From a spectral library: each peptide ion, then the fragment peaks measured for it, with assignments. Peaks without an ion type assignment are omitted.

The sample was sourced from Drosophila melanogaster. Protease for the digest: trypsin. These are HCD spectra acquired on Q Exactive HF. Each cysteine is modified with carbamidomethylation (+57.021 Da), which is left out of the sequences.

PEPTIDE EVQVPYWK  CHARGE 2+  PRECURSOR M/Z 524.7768
[84.04, 346] E-H2O immonium
[84.08, 89] K-NH3 immonium
[101.07, 546] Q immonium
[102.06, 56] a1
[129.10, 198] y1-H2O
[136.08, 79] Y immonium
[147.11, 190] y1
[159.09, 192] W immonium
[201.12, 658] a2
[211.11, 245] b2-H2O
[229.12, 90] b2
[297.16, 56] y4++
[315.18, 43] y2-H2O
[333.19, 634] y2
[339.17, 849] b3-H2O
[357.18, 45] b3
[447.20, 198] internal-PYW
[496.26, 87] y3
[593.31, 999] y4
[692.38, 163] y5
[803.40, 67] y6-NH3
Confidence: firm

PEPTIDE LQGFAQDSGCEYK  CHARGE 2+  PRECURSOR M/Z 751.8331
[120.08, 265] F immonium
[129.10, 114] y1-H2O
[130.09, 83] y1-NH3
[136.08, 86] Y immonium
[147.11, 151] y1
[177.10, 109] internal-GF-CO
[186.09, 85] internal-QG
[205.10, 39] internal-GF
[214.15, 47] a2
[225.12, 332] b2-NH3
[242.15, 722] b2
[276.13, 81] internal-GFA
[299.17, 436] b3
[310.18, 248] y2
[333.16, 107] internal-QGF
[404.19, 39] internal-QGFA
[421.21, 86] y3-H2O
[439.22, 39] y3
[599.24, 88] y4
[656.27, 197] y5
[686.28, 106] y12-H2O++
[743.30, 518] y6
[858.33, 458] y7
[968.37, 88] y8-H2O
[969.36, 303] y8-NH3
[986.39, 272] y8
[1057.43, 687] y9
[1244.50, 49] y11-NH3
[1261.52, 999] y11
Confidence: firm

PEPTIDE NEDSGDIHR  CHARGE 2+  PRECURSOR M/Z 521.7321
[84.05, 153] E-H2O immonium
[86.10, 145] L/I immonium
[87.06, 306] a1
[88.04, 438] D immonium
[102.06, 333] E immonium
[110.07, 172] H immonium
[175.12, 636] y1
[216.10, 787] a2
[226.08, 292] b2-H2O
[227.07, 95] b2-NH3
[244.09, 415] b2
[312.18, 298] y2
[342.67, 126] y6++
[359.12, 51] b3
[425.26, 529] y3
[455.71, 148] y8-H2O++
[540.29, 181] y4
[597.31, 341] y5
[684.34, 708] y6
[781.37, 54] y7-H2O
[799.37, 999] y7
Confidence: firm